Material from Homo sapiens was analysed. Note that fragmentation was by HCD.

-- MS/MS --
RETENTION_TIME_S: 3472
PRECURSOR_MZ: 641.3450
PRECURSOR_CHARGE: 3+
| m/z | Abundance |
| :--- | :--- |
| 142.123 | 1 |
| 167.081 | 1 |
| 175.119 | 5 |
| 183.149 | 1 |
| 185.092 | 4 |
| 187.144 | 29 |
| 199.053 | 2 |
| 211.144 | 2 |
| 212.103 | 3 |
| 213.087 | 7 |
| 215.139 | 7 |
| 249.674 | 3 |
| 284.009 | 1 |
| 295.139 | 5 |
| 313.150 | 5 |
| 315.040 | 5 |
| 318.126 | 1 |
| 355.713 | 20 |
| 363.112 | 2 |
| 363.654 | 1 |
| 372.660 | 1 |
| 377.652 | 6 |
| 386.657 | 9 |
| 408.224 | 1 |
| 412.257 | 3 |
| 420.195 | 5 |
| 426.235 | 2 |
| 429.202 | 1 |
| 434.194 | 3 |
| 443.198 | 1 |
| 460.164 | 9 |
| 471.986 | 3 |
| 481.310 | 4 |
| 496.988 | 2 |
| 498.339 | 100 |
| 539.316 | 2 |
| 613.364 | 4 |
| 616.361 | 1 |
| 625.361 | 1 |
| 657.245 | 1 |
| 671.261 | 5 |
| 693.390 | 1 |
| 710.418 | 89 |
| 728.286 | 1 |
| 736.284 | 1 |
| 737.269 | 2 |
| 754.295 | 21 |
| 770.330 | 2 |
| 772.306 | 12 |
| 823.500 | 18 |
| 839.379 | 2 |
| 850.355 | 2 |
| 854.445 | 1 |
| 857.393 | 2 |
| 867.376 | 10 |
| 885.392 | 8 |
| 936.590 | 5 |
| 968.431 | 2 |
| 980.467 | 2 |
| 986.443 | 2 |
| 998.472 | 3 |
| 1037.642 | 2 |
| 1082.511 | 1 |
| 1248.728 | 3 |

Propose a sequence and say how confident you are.
[Acetyl]-IPC[Carbamidomethyl]FNPNTLLPDPLLR - firm, 99%

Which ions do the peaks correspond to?
175.12: y1
498.34: y4
249.67: y4(2+)
613.36: y5
710.42: y6
355.71: y6(2+)
823.50: y7
412.26: y7(2+)
936.59: y8
1037.64: y9
1248.73: y11
885.39: b7
986.44: b8
481.31: y4-17
693.39: y6-17
616.36: y11-17(2+)
867.38: b7-18
968.43: b8-18
857.39: a7
183.15: LP-28 internal
185.09: PD-28 internal
187.14: TL-28 internal
211.14: LP internal
212.10: NP internal
213.09: PD internal
215.14: TL internal
295.14: PNT-18 internal
313.15: PNT internal
426.24: PNTL internal
539.32: PNTLL internal

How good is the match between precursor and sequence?
Calculation gives m/z 641.3450, hence an error of 0.0 ppm.

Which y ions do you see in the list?
y1, y4, y5, y6, y7, y8, y9 and y11.

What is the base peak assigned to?
The peak at m/z 498.339 comes from y4, that is, the last 4 residues (PLLR), charge 1+.